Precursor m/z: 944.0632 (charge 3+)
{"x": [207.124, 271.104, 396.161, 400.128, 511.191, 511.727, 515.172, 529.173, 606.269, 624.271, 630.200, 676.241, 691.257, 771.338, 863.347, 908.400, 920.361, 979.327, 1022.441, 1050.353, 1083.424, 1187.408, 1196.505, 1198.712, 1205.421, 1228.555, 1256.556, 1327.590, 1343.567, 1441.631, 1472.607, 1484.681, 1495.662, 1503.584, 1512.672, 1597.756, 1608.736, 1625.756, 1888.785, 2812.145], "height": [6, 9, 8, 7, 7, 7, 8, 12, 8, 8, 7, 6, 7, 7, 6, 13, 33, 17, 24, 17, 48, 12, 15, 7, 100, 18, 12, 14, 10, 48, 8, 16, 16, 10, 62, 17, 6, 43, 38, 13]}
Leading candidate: DGNHSLFHNPHANALPEGYEDEDDH (very strong)
Modified residues: none; Chemical formula: C120H164N36O45; Theoretical neutral mass: 2829.1651 Da; Precursor mass error: +0.9 ppm; Share of listed intensity explained: 66%; Cleavages seen: 14 of 24; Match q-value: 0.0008; Source protein: Cytochrome c oxidase polypeptide VIa (NEMVEDRAFT_v1g236477, A7RMA3); Neutral mass: 2829.168 Da
Fragment annotation: 271.104 y2, 515.172 y4, 630.200 y5, 979.327 y8, 1205.421 y10, 1503.584 y13, 511.191 b5, 624.271 b6, 771.338 b7, 908.400 b8, 1022.441 b9, 511.727 b9^2+, 1256.556 b11, 1327.590 b12, 1441.631 b13, 1512.672 b14, 1625.756 b15, 1187.408 y10-H2O, 1608.736 b15-NH3, 1228.555 a11, 1484.681 a14, 1597.756 a15, 396.161 GNHS internal, 691.257 PEGYED internal

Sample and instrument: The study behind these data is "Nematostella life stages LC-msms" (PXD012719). The sample was sourced from Nematostella vectensis. The digesting enzyme was trypsin. Run on Q Exactive. Fragment peaks have been charge-reduced to 1+ wherever their charge could be determined.